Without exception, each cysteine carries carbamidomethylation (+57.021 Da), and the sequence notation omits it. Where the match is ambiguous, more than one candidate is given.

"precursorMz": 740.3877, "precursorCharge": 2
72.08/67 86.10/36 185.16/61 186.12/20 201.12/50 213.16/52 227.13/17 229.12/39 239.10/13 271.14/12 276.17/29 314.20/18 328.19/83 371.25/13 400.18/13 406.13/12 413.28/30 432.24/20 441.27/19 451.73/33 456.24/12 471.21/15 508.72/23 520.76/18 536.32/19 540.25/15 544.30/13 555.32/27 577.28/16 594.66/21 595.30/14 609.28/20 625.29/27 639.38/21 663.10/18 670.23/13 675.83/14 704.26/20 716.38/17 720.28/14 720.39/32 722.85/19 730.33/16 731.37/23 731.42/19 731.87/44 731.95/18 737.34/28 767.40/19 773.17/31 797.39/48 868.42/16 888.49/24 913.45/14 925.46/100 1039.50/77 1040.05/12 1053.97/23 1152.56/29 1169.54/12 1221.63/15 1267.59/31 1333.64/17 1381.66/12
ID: VLDINGATCFLTR, 0.99
Modifications: only the fixed ones
Monoisotopic mass: 1478.7551 Da
Intensity explained: 57%
Bond coverage: 8 of 12
Precursor neutral mass: 1478.761 Da
Peak annotations: 72.08 = immonium V, 86.10 = immonium L/I, 185.16 = a2, 201.12 = LD-CO internal, 213.16 = b2, 229.12 = LD internal, 276.17 = y2, 328.19 = b3, 371.25 = y3-H2O, 400.18 = DING internal, 441.27 = b4, 456.24 = LDIN internal, 536.32 = y4, 555.32 = b5, 595.30 = b6-NH3, 625.29 = y11-H2O²⁺, 731.37 = parent-H2O²⁺, 731.87 = parent-NH3²⁺, 767.40 = b8-NH3, 797.39 = y6, 868.42 = y7, 925.46 = y8, 1039.50 = y9, 1152.56 = y10, 1267.59 = y11

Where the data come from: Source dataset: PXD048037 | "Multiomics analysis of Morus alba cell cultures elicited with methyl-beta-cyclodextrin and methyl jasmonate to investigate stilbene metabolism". Taxon: Morus alba. The sample: material: suspension culture cells; extract: total protein, phenol extraction, tryptic digest. Protease used: trypsin. For these measurements the instrument was 6550 iFunnel Q-TOF LC/MS and fragmentation was done by CID.